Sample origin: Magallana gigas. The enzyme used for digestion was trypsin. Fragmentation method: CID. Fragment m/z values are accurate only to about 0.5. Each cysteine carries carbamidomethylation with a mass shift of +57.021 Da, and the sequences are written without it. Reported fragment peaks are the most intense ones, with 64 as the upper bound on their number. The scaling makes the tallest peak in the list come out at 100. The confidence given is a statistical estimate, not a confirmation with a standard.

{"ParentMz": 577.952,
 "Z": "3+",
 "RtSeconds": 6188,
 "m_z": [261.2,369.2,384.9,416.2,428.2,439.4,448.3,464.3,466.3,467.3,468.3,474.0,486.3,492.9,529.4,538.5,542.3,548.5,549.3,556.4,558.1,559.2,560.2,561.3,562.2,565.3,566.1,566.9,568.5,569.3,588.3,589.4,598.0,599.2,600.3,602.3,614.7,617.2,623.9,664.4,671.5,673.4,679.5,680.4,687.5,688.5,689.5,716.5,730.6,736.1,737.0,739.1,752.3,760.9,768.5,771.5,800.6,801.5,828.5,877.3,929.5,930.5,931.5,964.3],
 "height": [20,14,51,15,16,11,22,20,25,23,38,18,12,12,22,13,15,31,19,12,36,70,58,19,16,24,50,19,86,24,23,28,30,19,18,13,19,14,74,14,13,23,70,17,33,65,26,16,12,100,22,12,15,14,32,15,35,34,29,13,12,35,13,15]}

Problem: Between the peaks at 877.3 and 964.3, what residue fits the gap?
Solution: The separation is 87.0, consistent with serine (S) at residue mass 87.0.

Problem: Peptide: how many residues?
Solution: A total of 16 residues.

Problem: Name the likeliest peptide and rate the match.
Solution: EAADVMMESPAAIQLR (99%)

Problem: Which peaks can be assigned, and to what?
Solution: 416.2 y3, 529.4 y4, 671.5 y6, 768.5 y7, 384.9 y7 2+, 492.9 y9 2+, 623.9 y11 2+, 673.4 y12 2+, 486.3 b5, 617.2 b6, 877.3 b8, 439.4 b8 2+, 964.3 b9, 602.3 b12 2+, 369.2 b4-H2O, 599.2 b6-H2O, 558.1 y10 2+ or b11-H2O 2+